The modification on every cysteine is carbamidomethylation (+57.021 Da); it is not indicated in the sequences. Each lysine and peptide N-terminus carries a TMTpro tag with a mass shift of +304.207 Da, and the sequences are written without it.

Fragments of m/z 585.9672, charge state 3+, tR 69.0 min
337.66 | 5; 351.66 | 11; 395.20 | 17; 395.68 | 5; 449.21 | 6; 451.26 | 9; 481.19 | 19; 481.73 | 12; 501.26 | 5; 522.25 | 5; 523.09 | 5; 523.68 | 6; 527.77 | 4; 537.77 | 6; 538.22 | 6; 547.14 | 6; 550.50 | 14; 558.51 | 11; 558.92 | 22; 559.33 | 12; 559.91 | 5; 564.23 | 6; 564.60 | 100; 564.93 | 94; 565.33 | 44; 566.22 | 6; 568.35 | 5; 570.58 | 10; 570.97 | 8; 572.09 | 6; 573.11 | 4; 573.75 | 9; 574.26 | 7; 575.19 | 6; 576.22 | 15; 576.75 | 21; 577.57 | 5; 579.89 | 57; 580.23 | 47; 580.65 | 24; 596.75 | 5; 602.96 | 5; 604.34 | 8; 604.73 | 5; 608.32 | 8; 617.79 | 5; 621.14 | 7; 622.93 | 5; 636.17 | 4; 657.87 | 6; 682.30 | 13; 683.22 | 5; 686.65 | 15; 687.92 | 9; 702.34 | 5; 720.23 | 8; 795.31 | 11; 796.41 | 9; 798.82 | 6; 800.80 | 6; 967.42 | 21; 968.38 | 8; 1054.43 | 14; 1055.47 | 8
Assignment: LM(ox)HSGDLCLSFR [very strong, 98%]
Modifications: oxidation on M2 | Molecular formula: C69[13C]7H123N19[15N]2O22S2 | Calculated monoisotopic mass: 1754.8769 Da | Intensity explained: 30% | Cleavages seen: 6 of 11 | Measured neutral mass: 1754.880 Da
Peak identities:
351.66 b(3)(2+)
395.20 b(4)(2+)
481.19 b(6)(2+)
522.25 y(4)
527.77 y(9)(2+)
537.77 b(7)(2+)
565.33 b(2)
566.22 b(2) M+1
579.89 prec-H2O(3+)
617.79 b(8)(2+)
682.30 y(5)
683.22 y(5) M+1
702.34 b(3)
795.31 y(6)
967.42 y(8)
968.38 y(8) M+1
1054.43 y(9)
1055.47 y(9) M+1

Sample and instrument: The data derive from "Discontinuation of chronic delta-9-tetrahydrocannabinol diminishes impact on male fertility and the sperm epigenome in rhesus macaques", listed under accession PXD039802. Species: Macaca mulatta. Sample details: run type: fraction series; material: seminal fluid; mixed conditions: pre-THC, moderate THC, heavy THC and post-discontinuation samples plus pooled reference. enzyme=trypsin. Mass spectrometer: Orbitrap Fusion. MS2 resolution: low (0.5 m/z tolerance).